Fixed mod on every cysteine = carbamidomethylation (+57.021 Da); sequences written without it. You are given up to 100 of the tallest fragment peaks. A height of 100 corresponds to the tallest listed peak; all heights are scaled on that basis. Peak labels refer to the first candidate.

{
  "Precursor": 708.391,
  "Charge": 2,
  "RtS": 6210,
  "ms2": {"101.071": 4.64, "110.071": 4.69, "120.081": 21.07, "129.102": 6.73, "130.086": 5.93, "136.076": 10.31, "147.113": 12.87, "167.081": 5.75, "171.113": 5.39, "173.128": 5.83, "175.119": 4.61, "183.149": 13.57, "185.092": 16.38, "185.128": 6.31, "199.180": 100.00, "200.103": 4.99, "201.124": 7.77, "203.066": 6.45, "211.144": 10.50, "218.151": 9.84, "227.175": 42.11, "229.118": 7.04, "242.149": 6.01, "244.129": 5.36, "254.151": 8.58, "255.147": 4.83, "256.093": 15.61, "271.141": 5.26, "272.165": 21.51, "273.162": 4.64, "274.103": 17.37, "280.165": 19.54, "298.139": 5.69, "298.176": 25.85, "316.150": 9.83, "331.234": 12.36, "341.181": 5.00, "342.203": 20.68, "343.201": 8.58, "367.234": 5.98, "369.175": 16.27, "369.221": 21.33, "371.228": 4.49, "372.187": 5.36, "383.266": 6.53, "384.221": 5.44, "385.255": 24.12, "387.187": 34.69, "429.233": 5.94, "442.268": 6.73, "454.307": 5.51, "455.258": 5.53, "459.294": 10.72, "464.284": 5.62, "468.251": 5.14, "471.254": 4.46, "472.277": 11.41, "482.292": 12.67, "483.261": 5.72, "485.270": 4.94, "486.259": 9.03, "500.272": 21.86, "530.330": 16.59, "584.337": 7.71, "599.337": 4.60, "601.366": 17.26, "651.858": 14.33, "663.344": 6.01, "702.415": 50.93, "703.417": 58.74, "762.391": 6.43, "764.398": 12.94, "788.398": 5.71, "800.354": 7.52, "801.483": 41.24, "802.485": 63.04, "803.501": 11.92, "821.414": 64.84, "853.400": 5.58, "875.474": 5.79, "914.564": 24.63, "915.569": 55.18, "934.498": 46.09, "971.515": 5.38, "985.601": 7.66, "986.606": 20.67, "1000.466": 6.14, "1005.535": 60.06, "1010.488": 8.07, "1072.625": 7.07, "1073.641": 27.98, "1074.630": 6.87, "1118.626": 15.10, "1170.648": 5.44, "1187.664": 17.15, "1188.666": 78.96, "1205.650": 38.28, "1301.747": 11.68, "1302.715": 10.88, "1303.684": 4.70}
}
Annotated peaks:
- 136.08: imm Y
- 175.12: y1+
- 183.15: a2+
- 211.14: b2+
- 242.15: internal ALG
- 255.15: y2-NH3+
- 280.17: b3-H2O+
- 298.18: b3+
- 385.26: y3+
- 464.28: b5-H2O+
- 482.29: b5+
- 651.86: y12++
- 663.34: y5+
- 764.40: y6+
- 821.41: y7+
- 934.50: y8+
- 1005.54: y9+
- 1118.63: y10+
- 1205.65: y11+
Possible identities:
1. IPSIALGTYDIPR, 0.90
PTMs: none | Formula: C65H106N16O19 | Bond coverage: 10 of 12 | Measured neutral mass: 1414.767 Da | Order not fixed by the main ion series: Y9-D10, I11-P12
Likely co-fragmented peptide: VDGVHYEPLLFNDNSYLK (3+), giving y1+ 147.11, b7+ 800.35, y7+ 853.40, y8+ 1000.47, b9+ 1010.49

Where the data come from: Digestion: trypsin. For these spectra the fragmentation method was HCD.